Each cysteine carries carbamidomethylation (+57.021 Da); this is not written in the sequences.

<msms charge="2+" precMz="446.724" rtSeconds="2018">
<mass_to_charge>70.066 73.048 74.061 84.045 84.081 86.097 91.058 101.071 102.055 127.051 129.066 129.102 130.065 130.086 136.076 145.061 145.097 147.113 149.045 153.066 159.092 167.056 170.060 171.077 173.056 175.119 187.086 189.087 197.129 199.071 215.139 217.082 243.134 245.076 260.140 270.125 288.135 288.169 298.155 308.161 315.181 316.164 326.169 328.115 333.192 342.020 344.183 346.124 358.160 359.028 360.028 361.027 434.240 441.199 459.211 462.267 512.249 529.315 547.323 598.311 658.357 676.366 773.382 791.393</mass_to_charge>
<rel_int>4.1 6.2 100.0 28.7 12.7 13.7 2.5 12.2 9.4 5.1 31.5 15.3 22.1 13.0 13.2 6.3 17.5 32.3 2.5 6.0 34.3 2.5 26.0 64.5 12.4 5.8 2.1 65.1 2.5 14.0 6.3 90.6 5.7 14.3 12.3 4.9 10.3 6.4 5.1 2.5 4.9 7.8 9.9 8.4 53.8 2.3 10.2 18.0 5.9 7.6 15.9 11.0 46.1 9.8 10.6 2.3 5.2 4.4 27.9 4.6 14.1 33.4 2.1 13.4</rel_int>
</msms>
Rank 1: TDELTWK - confident
Modifications: none
Calculated mass: 891.4338 Da
Explained intensity: 71%
Bonds covered: 6 of 6
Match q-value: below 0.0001
Protein: Large ribosomal subunit protein uL4 (rplD, Q0RRS0)
Taxon: Frankia alni
Neutral mass: 891.433 Da
Residues whose order the peaks leave open: none
Fragment assignments:
147.11 y(1)
333.19 y(2)
434.24 y(3)
547.32 y(4)
676.37 y(5)
791.39 y(6)
217.08 b(2)
346.12 b(3)
459.21 b(4)
129.10 y(1)-H2O
130.09 y(1)-NH3
315.18 y(2)-H2O
316.16 y(2)-NH3
529.32 y(4)-H2O
658.36 y(5)-H2O
773.38 y(6)-H2O
199.07 b(2)-H2O
328.12 b(3)-H2O
441.20 b(4)-H2O
74.06 a(1)
189.09 a(2)
197.13 internal-LT-H2O
215.14 internal-LT
243.13 internal-EL
245.08 internal-DE
260.14 internal-TW-CO
270.13 internal-TW-H2O
288.14 internal-TW
326.17 internal-ELT-H2O
344.18 internal-ELT
358.16 internal-DEL
84.05 E-H2O immonium
84.08 K-NH3 immonium
86.10 L/I immonium
102.06 E immonium
159.09 W immonium

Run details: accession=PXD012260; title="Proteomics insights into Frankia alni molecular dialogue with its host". This sample is of Frankia alni ACN14a origin. Sample details: strain: ACN14a. Protein digestion was performed with trypsin. The mass spectrometer was Q Exactive.